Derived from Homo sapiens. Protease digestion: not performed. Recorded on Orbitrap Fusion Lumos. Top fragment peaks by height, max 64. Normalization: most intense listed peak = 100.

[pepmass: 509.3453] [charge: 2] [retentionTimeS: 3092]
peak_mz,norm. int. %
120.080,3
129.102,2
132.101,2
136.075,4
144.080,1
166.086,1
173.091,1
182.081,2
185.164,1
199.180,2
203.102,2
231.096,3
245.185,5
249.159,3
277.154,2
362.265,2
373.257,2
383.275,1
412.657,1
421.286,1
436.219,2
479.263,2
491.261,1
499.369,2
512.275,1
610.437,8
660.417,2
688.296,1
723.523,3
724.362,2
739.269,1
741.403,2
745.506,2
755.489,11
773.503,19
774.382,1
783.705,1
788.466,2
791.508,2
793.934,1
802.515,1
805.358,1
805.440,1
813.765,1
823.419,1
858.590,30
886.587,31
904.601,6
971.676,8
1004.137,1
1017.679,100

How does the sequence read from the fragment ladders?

The 2+ precursor at m/z 509.3453 corresponds to a neutral mass of 1016.676 Da.

y ions, from the C-terminus, starting at water plus a proton (19.018):
y1 132.101: +113.083 = L/I
y2 245.185: +113.084 = L/I
y? 791.508: +546.323 = residues left unassigned
y? 904.601: +113.093 = L/I
Between the last y ion and the whole peptide (MH+): 113.08 = L/I

Beginning at a proton (1.007), read the b ions from the N-terminus:
b? 383.275: +382.268 = residues left unassigned
b? 610.437: +227.162 = perhaps K + V (order unknown)
b? 773.503: +163.066 = Y
b? 886.587: +113.084 = L/I
Last b ion to whole peptide (MH+, less water): 113.09 = L/I

b 383.275 plus y 791.508 differs from the neutral mass plus two protons by 156.09 = R

Result: LLR[227.162 Da]YLL, incomplete where a mass is shown. I and L are not distinguished.

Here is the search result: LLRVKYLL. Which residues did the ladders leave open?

VK weighs 227.163, for the gap of 227.162.
Calculated mass 1016.675 Da; observed 1016.676 Da.

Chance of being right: 99%
Peak labels:
mz,ion
1017.68,parent
886.59,b7
858.59,a7
773.50,b6
755.49,b6-H2O
610.44,b5
904.60,y7
245.19,y2
136.08,immonium Y
132.10,y1
199.18,a2
745.51,a6
791.51,y6
383.28,b3